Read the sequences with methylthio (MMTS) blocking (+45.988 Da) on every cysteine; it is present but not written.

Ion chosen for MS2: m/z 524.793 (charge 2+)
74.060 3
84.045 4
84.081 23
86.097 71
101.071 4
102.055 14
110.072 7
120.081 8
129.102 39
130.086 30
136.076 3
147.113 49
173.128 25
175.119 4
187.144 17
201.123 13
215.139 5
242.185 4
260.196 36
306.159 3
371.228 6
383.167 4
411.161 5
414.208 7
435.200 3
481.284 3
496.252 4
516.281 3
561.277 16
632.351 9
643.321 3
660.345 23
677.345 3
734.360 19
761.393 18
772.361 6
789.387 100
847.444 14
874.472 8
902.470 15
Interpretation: RQEFVEIK, confident, 99%
Elemental formula: C47H77N13O14 | Bonds covered: 5 of 7 | From protein: Arrestin-related trafficking adapter 3 (ALY2, P47029) | Location: 98-105 | Stretches of unproven order: R1-E3
Fragment annotation:
147.11 → y1+
260.20 → y2+
414.21 → b3+
561.28 → b4+
660.35 → b5+
789.39 → b6+
902.47 → b7+
129.10 → y1-H2O+
130.09 → y1-NH3+
242.19 → y2-H2O+
371.23 → y3-H2O+
874.47 → y7-H2O+
643.32 → b5-NH3+
772.36 → b6-NH3+
632.35 → a5+
761.39 → a6+
516.28 → precursor-NH3++
84.05 → E-H2O immonium
84.08 → K-NH3 immonium
86.10 → L/I immonium
101.07 → Q immonium
102.06 → E immonium
120.08 → F immonium

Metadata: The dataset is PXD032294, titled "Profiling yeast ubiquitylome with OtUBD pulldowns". Material from Saccharomyces cerevisiae was analysed. The study tests an affinity resin built from a high-affinity ubiquitin-binding domain (OtUBD) for enriching ubiquitylated proteins from budding yeast lysates. One experiment compares OtUBD resin with a control resin under native and denaturing lysis. A second compares OtUBD-enriched ubiquitylomes of wild-type yeast with E3 ligase deletion strains (bre1Δ, pib1Δ) by label-free quantitation. Experimental condition: material: whole cell lysate, affinity pulldown eluate; medium: YPD; time: mid-exponential phase. Proteolysis was carried out with trypsin. Recorded on Q Exactive.